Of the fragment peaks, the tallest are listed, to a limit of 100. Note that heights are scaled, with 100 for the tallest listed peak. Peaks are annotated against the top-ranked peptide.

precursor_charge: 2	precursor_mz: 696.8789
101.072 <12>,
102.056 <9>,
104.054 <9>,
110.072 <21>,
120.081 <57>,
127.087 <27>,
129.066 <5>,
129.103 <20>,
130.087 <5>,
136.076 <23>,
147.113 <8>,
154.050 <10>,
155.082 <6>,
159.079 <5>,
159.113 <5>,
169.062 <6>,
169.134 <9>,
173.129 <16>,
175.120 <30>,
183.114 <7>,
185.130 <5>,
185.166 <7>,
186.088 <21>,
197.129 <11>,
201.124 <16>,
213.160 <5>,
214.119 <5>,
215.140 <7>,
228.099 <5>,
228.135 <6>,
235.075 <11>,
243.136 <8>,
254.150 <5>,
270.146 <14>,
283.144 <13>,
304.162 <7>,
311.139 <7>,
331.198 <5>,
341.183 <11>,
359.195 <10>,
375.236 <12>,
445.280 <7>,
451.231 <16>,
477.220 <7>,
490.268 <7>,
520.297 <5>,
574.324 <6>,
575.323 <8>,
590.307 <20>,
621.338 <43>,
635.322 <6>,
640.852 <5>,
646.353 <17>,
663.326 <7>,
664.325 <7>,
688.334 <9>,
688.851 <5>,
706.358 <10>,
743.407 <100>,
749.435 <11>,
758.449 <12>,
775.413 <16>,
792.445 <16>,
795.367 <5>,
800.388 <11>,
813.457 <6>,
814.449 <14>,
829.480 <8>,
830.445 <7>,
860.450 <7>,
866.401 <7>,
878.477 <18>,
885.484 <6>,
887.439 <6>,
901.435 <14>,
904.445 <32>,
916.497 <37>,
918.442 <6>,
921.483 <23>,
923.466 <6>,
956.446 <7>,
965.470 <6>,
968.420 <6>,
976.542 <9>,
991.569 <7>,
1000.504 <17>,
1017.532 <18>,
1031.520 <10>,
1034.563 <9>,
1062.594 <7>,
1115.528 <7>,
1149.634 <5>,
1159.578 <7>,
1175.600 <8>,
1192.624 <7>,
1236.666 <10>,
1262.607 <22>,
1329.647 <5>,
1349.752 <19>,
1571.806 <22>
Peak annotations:
175.120,y1
304.162,y2
451.231,y3
621.338,y5
792.445,y6
921.483,y7
1034.563,y8
1192.624,y10
201.124,b2
359.195,b4
775.413,y6-NH3
904.445,y7-NH3
1017.532,y8-NH3
1175.600,y10-NH3
183.114,b2-H2O
270.146,b3-H2O
341.183,b4-H2O
173.129,a2
331.198,a4
102.056,Imm-E
120.081,Imm-F
Top candidate: LSSALEK(carb)GLFER
Match confidence: 90%
Error: +1.7 ppm
Bonds covered: 8 of 11
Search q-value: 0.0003

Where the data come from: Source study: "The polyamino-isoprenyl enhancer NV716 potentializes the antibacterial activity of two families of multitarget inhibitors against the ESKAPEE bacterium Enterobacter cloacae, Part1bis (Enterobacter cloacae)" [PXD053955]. The biological material was derived from Enterobacter cloacae. Enzymatic digestion was performed using trypsin. The experiment used Q Exactive Plus as its mass spectrometer. Where isotope peaks gave a fragment's charge, it was converted to its singly charged m/z.